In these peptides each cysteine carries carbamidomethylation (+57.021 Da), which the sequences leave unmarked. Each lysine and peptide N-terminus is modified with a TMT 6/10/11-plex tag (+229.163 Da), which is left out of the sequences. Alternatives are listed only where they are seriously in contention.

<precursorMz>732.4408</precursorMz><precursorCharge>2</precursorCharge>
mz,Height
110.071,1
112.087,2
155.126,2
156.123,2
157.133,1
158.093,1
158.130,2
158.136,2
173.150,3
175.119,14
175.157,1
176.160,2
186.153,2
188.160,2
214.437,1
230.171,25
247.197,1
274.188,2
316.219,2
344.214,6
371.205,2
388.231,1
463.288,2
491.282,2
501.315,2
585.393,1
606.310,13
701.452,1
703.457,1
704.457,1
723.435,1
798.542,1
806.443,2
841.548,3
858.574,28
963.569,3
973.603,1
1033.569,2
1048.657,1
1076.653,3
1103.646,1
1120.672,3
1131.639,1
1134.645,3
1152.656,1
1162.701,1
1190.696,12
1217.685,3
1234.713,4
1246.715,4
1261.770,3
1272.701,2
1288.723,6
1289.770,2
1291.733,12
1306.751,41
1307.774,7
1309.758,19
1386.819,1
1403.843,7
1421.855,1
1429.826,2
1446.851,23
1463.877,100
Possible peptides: {"NFDKLNVR": "99%"}
Calculated mass: 1462.8662 Da; Error: +0.6 ppm; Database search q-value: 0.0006; Species: Homo sapiens; Residues whose order the peaks leave open: none
What each peak is: {"112.087": "imm. R-NH3", "158.093": "y1-NH3", "175.119": "y1", "230.171": "cleaved tag", "274.188": "y2", "316.219": "a1", "344.214": "b1", "371.205": "y3-NH3", "388.231": "y3", "463.288": "a2", "491.282": "b2", "501.315": "y4", "585.393": "internal KLN", "606.310": "b3", "723.435": "precursor-H2O++", "841.548": "y5-NH3", "858.574": "y5", "963.569": "b4", "973.603": "y6", "1048.657": "a5", "1076.653": "b5", "1103.646": "y7-NH3", "1120.672": "y7", "1162.701": "a6", "1190.696": "b6", "1261.770": "a7", "1289.770": "b7", "1463.877": "precursor"}

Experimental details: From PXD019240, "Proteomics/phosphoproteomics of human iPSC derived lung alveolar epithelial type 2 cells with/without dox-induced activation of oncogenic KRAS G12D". In terms of species, the sample is from Homo sapiens. Sample conditions: strain: iPSC line with NKX2-1 GFP and SFTPC tdTomato reporters; material: iPSC-derived alveolar epithelial type 2 cells; genotype: doxycycline-inducible KRAS G12D in AAVS1; extract: whole proteome; tmt mix: doxycycline vs vehicle. The protein sample was treated with trypsin for digestion. Instrument: Q Exactive HF-X. Where isotope peaks gave a fragment's charge, it was converted to its singly charged m/z.